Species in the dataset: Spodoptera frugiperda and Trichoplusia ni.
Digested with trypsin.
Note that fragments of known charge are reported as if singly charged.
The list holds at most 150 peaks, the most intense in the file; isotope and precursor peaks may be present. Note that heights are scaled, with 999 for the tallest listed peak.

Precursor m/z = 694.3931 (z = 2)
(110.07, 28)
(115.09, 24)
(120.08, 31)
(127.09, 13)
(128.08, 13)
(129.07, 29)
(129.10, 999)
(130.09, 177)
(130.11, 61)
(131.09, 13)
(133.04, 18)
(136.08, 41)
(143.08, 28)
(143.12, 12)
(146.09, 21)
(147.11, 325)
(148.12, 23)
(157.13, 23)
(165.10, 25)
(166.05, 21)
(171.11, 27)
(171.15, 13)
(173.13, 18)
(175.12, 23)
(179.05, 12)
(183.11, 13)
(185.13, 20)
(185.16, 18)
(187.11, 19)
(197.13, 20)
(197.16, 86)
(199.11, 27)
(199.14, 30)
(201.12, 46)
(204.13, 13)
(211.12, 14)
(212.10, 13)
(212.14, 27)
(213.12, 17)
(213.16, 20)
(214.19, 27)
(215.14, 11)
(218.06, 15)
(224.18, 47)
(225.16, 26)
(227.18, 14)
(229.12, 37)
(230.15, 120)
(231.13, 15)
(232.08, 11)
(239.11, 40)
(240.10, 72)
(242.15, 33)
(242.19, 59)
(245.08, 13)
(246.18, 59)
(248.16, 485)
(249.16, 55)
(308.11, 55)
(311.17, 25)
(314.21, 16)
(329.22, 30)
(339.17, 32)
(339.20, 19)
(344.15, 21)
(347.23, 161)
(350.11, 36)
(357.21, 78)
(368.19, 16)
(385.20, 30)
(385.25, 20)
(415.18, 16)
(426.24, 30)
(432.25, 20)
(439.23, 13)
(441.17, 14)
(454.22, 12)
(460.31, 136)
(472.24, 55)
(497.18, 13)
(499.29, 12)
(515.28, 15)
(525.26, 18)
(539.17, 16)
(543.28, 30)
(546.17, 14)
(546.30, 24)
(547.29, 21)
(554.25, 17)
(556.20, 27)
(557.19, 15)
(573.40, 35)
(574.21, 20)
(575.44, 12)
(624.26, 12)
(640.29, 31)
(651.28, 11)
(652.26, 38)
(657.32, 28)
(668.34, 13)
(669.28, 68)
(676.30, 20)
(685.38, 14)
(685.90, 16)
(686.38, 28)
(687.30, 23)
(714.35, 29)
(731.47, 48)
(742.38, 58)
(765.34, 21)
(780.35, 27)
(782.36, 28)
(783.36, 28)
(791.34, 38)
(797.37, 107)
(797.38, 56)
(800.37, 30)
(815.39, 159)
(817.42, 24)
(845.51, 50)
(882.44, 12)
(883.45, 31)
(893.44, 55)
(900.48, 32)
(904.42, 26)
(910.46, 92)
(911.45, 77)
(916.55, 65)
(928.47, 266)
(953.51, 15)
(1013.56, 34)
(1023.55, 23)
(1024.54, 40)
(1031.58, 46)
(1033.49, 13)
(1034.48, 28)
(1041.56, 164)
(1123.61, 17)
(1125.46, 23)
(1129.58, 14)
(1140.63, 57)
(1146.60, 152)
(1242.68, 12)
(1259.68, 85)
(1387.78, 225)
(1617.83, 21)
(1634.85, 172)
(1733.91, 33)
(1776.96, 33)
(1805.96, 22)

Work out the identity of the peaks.
  147.11 y1
  248.16 y2
  347.23 y3
  460.31 y4
  573.40 y5
  731.47 y7
  845.51 y8
  916.55 y9
  1031.58 y10
  1146.60 y11
  1259.68 y12
  242.19 b2
  357.21 b3
  472.24 b4
  543.28 b5
  657.32 b6
  714.35 b7
  815.39 b8
  928.47 b9
  1041.56 b10
  1140.63 b11
  129.10 y1-H2O
  130.09 y1-NH3
  230.15 y2-H2O
  231.13 y2-NH3
  1013.56 y10-H2O
  1129.58 y11-NH3
  224.18 b2-H2O
  225.16 b2-NH3
  339.20 b3-H2O
  454.22 b4-H2O
  640.29 b6-NH3
  797.38 b8-H2O
  910.46 b9-H2O
  1023.55 b10-H2O
  1024.54 b10-NH3
  214.19 a2
  329.22 a3
  515.28 a5
  900.48 a9
  1387.78 parent
  173.13 int. VT-CO
  183.11 int. VT-H2O
  185.16 int. LV-CO
  197.13 int. TI-H2O
  201.12 int. VT
  213.16 int. LV
  215.14 int. TI
  227.18 int. IL
  229.12 int. LD
  314.21 int. LVT
  344.15 int. LDD
  385.25 int. GTIL
  415.18 int. LDDA
  130.11 y1-H2O iso1
  131.09 y1-NH3 iso1
  148.12 y1 iso1
  249.16 y2 iso1

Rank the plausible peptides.
KLDDANGTILVTK (firm, 99%)

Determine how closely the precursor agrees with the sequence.
The error is -0.1 ppm relative to the theoretical m/z of 694.3932.

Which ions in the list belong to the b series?
b2, b3, b4, b5, b6, b7, b8, b9, b10 and b11.

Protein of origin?
Protein 4.1 homolog isoform X1 (LOC118277426, A0A9R0DGM8, Spodoptera frugiperda), residues 701 to 713 (shared; other genes: 1).